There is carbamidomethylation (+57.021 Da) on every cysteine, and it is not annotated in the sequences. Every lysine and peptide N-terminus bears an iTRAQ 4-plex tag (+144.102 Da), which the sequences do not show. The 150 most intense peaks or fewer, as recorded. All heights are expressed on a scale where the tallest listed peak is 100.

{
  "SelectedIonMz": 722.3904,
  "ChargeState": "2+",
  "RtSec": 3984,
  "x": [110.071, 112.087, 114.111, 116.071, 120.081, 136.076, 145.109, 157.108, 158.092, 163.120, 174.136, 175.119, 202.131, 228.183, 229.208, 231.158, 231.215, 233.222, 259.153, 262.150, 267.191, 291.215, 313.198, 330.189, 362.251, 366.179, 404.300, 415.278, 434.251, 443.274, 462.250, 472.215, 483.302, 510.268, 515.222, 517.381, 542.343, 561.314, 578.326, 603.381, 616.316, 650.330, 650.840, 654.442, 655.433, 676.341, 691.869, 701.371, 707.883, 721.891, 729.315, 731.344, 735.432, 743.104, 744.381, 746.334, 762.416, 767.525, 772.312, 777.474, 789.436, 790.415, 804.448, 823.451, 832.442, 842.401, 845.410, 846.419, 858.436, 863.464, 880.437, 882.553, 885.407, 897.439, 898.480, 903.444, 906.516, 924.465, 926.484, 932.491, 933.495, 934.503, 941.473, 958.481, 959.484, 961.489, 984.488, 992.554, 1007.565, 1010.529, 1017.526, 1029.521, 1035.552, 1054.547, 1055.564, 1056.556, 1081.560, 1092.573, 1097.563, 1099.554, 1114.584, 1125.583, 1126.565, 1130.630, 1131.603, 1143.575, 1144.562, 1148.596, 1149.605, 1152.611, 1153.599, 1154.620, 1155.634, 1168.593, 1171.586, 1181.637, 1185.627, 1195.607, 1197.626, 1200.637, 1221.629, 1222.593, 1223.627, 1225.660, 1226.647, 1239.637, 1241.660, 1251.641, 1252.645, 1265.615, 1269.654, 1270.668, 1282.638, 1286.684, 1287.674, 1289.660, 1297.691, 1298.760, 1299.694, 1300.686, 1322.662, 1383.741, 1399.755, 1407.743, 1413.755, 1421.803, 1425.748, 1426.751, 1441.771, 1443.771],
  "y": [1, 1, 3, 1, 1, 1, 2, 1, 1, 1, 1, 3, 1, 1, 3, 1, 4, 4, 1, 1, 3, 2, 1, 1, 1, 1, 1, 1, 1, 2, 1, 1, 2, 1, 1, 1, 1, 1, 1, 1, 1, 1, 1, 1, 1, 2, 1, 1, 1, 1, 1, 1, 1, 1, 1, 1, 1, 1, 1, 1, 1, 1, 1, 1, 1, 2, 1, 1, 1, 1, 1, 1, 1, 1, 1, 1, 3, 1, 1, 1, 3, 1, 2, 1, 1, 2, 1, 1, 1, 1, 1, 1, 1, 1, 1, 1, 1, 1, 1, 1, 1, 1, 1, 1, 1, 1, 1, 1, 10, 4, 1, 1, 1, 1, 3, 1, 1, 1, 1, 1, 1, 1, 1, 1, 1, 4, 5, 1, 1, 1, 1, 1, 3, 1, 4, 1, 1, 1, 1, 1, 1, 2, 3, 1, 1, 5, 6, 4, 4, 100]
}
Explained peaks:
m/z 1443.771: precursor
m/z 1241.660: a11
m/z 114.111: tag reporter
m/z 175.119: y1
m/z 443.274: b3
m/z 145.109: tag ion
m/z 1007.565: a9
m/z 330.189: b2
m/z 1097.563: y10-NH3
m/z 259.153: b1
m/z 1185.627: y11
m/z 510.268: y4
m/z 1251.641: b11-H2O
m/z 984.488: y9-NH3
m/z 542.343: b4
m/z 415.278: a3
m/z 885.407: y8-NH3
m/z 1168.593: y11-NH3
m/z 120.081: immonium F
m/z 158.092: y1-NH3
m/z 1269.654: b11
m/z 1270.668: b11 iso1
m/z 772.312: y7-NH3
m/z 112.087: immonium R-NH3
m/z 1035.552: b9
m/z 231.158: a1
m/z 655.433: b5
m/z 1114.584: y10
m/z 262.150: y2
m/z 1252.645: b11-H2O iso1
m/z 157.108: y1-H2O
m/z 1017.526: b9-H2O
Peptide call: NALVIGAETFSR with a sodium ion in place of a proton (+21.982 Da); the site is not settled (0.40)
Precursor neutral mass: 1442.766 Da

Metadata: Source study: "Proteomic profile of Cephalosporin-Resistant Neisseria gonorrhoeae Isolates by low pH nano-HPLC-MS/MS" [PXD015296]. Sample species: Neisseria gonorrhoeae. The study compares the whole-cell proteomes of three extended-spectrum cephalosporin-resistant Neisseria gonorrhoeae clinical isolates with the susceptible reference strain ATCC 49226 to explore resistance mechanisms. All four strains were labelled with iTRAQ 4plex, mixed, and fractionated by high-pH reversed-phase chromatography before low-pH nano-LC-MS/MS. Sample conditions: material: cells; medium: GC agar; time: 20 h growth; extract: whole-cell lysate, tryptic peptides; itraq channels: reference strain ATCC 49226 (114) and three cephalosporin-resistant clinical isolates (115, 116, 117). Protease: trypsin. Instrument | Q Exactive.